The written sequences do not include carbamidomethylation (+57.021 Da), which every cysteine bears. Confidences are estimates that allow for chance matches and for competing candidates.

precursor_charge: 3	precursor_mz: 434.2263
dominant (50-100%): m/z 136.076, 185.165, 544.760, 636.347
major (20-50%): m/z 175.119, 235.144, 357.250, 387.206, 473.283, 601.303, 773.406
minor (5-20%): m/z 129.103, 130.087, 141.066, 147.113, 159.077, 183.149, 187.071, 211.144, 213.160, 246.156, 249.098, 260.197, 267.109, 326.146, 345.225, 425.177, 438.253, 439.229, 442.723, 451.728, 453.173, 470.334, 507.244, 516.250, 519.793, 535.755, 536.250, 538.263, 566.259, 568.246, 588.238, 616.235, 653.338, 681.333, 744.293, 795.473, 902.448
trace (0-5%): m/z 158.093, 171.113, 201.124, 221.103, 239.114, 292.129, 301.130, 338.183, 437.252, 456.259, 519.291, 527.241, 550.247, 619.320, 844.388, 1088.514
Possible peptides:
  VLGEEHYQVAR 99%
PTMs: none
Chemical formula: C57H89N17O18
Precursor mass error: -0.1 ppm
Cleavages seen: 10 of 10
Fragment matches: 136.076 [imm(Y)] | 158.093 [y1-NH3] | 159.077 [internal-GE-CO] | 171.113 [internal-LG] | 175.119 [y1] | 185.165 [a2] | 187.071 [internal-GE] | 213.160 [b2] | 239.114 [internal-EH-CO] | 246.156 [y2] | 249.098 [internal-EH-H2O] | 267.109 [internal-EH] | 292.129 [internal-YQ] | 301.130 [internal-HY] | 345.225 [y3] | 387.206 [y6++] | 442.723 [y7-H2O++] | 451.728 [y7++] | 453.173 [internal-GEEH] | 456.259 [y4-NH3] | 473.283 [y4] | 507.244 [y8-H2O++] | 516.250 [y8++] | 535.755 [y9-H2O++] | 536.250 [y9-NH3++] | 544.760 [y9++] | 601.303 [y10++] | 619.320 [y5-NH3] | 636.347 [y5] | 773.406 [y6] | 902.448 [y7] | 1088.514 [y9]

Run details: The biological material was derived from Moorella thermoacetica ATCC 39073. Experimental condition: strain: ATCC 39073. Peptides were generated by digestion with trypsin. The mass spectrometer used was Orbitrap Fusion Lumos, with HCD as the fragmentation method.